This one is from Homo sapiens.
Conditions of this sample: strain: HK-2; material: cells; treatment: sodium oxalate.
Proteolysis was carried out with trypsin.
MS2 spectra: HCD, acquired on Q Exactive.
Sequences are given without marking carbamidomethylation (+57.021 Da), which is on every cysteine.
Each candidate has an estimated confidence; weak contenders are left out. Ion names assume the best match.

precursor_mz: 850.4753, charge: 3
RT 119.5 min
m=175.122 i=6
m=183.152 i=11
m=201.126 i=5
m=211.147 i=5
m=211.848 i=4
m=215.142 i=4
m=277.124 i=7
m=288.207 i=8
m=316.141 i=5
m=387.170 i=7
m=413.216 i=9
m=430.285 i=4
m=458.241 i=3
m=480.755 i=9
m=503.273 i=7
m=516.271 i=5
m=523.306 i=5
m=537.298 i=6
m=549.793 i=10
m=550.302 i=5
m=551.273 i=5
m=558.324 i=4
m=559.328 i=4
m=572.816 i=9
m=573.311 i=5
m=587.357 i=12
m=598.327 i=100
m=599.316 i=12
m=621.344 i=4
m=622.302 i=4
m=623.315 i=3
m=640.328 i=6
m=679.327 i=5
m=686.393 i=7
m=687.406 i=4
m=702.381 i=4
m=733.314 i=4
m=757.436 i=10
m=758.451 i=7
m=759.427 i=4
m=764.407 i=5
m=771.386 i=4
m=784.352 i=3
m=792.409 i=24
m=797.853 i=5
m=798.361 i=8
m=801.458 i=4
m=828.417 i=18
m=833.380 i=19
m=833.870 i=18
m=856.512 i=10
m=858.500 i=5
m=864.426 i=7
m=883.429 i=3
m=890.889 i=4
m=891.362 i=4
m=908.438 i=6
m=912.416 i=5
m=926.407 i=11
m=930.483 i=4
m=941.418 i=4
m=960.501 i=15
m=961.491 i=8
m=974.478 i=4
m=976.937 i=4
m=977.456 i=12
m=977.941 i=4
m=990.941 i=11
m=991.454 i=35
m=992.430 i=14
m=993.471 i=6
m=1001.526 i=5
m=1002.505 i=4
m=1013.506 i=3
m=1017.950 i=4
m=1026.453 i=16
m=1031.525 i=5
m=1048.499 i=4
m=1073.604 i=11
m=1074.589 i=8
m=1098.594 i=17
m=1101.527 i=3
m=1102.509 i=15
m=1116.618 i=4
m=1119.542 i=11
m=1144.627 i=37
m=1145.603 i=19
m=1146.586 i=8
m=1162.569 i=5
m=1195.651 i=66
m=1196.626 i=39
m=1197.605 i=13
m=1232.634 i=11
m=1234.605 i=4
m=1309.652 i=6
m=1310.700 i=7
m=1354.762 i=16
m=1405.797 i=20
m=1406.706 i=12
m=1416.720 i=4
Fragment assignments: 175.122 [y1+ +R], 288.207 [y2+ +I], 587.357 [y5+ +GLE], 702.381 [y6+ +D], 801.458 [y7+ +V], 1098.594 [y10+ +PAE], 549.793 [y10++], 1195.651 [y11+ +P], 598.327 [y11++], 1405.797 [y13+ +PI], 622.302 [b6+], 679.327 [b7+ +G], 792.409 [b8+ +L], 960.501 [b10+ +PA], 480.755 [b10++], 537.298 [b11++ +L], 1144.627 [b12+ +A], 572.816 [b12++], 621.344 [b13++ +P], 1354.762 [b14+ +I]
Proposed sequence: LGDQHAGLPALAPIPPAEVDGLEIR
Est. probability: 99%
Other contenders: -
Mods: none
Formula: C114H185N31O35
Monoisotopic mass: 2548.3649 Da
Precursor mass error: +15.3 ppm
Bonds covered: 14 of 24
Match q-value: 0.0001
Protein: Thrombospondin-3 (THBS3, P49746)
Protein positions: 147-171
Species: Homo sapiens